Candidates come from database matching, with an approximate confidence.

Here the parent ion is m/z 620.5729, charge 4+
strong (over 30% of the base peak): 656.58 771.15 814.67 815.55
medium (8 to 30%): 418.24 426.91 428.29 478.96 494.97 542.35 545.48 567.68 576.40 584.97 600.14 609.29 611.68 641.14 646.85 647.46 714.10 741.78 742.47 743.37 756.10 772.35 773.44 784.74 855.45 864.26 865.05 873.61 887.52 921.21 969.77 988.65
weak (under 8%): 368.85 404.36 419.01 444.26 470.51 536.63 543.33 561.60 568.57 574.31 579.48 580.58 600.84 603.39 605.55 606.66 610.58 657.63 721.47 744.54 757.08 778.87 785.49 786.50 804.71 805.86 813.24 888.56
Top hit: KKPGMPNVSNDLSQKLYATMEK
Probability: 0.99
Theoretical neutral mass: 2478.2611 Da
Precursor mass error: +0.6 ppm
Intensity explained: 46%
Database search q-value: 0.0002
From protein: Histone acetyltransferase p300 (EP300, Q09472)
Protein positions: 1569-1590
Observed mass: 2478.262 Da
Order not shown by the fragments: K2-M5, S13-K15, A18-K22
Interpreted peaks: 814.67 y14 2+, 656.58 y11 2+, 771.15 y13 2+, 646.85 y17 3+, 584.97 b11 2+, 864.26 y15 2+, 600.14 y10 2+, 742.47 y6, 542.35 b5, 921.21 y16 2+, 784.74 y21 3+, 426.91 b8 2+, 855.45 y7, 428.29 y7 2+ or b12 3+, 714.10 y12 2+, 969.77 y17 2+, 743.37 y6 iso1, 543.33 b5 iso1, 579.48 y5

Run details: Proteolysis was carried out with trypsin. The mass spectrometer used was LTQ Orbitrap Elite, with CID as the fragmentation method. Fragment masses are of low resolution, good to about 0.5 m/z.